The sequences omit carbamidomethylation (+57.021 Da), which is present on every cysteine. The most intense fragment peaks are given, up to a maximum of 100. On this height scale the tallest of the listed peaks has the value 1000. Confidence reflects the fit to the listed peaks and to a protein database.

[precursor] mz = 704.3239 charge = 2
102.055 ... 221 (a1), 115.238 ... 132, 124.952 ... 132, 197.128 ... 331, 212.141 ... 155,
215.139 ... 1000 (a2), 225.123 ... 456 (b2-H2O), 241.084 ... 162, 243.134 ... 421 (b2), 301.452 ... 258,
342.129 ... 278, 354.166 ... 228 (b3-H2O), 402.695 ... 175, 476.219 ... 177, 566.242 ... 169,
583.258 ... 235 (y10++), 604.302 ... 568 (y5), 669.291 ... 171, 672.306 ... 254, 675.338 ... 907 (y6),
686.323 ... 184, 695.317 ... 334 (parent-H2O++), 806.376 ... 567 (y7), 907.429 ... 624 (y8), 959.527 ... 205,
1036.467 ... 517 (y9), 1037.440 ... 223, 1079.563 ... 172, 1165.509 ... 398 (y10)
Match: ELEETMAGERDK
Match probability: 99%
Theoretical neutral mass: 1406.6348 Da
Backbone bonds with an ion: 6 of 11
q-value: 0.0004
Observed mass: 1406.633 Da

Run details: The origin of the sample is Sus scrofa domesticus. Digestion protease: trypsin. MS instrument: Q Exactive HF | fragmentation: HCD.